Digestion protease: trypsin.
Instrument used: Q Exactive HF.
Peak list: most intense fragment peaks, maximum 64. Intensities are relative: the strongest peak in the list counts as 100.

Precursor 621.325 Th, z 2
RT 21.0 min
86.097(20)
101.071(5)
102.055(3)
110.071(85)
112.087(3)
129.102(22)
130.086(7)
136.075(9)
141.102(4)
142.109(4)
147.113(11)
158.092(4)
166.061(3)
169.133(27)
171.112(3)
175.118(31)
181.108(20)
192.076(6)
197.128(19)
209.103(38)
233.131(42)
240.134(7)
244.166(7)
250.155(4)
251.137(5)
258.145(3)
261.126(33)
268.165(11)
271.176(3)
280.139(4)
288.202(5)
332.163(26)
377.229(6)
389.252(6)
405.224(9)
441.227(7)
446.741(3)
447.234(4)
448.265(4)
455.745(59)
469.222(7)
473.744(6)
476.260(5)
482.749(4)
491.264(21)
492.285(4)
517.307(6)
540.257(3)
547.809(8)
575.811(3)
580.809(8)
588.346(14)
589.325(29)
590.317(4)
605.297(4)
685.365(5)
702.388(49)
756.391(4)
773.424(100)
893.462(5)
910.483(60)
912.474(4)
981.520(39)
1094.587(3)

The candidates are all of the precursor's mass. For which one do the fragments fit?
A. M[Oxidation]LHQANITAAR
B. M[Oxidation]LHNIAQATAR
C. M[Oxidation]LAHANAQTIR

Candidate C.

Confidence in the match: high
Assignments: 86.10 [imm. L/I] | 101.07 [imm. Q] | 110.07 [imm. H] | 112.09 [imm. R-NH3] | 158.09 [y1-NH3+] | 175.12 [y1+] | 181.11 [int(AH-CO)] | 197.13 [b2-CH4SO+] | 209.10 [int(AH)] | 233.13 [a2+] | 261.13 [b2+] | 268.17 [b3-CH4SO+] | 271.18 [y2-NH3+] | 280.14 [int(AHA)] | 288.20 [y2+] | 332.16 [b3+] | 389.25 [y3+] | 405.22 [b4-CH4SO+] | 441.23 [a4+] | 446.74 [y8-H2O++] | 447.23 [y8-NH3++] | 455.75 [y8++] | 469.22 [b4+] | 476.26 [b5-CH4SO+] | 482.75 [y9-NH3++] | 491.26 [y9++] | 517.31 [y4+] | 540.26 [b5+] | 547.81 [y10++] | 588.35 [y5+] | 589.33 [precursor-CH4SO++] | 685.37 [y6-NH3+] | 702.39 [y6+] | 756.39 [y7-NH3+] | 773.42 [y7+] | 893.46 [y8-NH3+] | 910.48 [y8+] | 981.52 [y9+]